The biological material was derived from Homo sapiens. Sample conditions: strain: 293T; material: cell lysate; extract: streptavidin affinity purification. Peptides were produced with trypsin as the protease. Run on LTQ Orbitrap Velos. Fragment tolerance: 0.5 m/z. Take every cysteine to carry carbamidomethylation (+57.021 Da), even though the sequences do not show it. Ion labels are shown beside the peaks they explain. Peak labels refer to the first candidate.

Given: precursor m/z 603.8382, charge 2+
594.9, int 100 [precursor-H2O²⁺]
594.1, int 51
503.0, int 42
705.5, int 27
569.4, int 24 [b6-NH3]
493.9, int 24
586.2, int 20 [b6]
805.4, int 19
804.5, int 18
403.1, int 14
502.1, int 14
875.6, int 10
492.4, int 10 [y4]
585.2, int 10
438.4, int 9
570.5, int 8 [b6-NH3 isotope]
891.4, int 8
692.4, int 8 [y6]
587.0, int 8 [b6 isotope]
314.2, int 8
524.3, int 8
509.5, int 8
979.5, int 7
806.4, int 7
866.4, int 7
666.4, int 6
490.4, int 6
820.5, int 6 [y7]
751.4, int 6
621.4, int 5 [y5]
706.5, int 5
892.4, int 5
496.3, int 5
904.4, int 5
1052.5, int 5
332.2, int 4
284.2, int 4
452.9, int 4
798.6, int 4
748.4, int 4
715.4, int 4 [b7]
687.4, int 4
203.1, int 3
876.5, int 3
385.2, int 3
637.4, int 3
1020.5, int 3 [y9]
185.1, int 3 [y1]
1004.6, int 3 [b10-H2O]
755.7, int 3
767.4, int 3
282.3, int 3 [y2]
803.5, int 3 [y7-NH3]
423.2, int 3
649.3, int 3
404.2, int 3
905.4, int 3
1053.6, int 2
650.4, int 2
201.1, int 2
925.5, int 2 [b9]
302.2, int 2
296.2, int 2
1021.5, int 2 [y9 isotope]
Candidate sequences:
- VSSLQAEPLPR[Label:13C(6)15N(4)] (confidence 0.99)
Calculated mass: 1205.6644 Da | Mass error: -2.1 ppm | Matched intensity: 35% | Bond coverage: 7 of 10 | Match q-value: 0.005 | Protein: Rab3 GTPase-activating protein non-catalytic subunit (RAB3GAP2, Q9H2M9) | Taxon: Homo sapiens | Observed mass: 1205.662 Da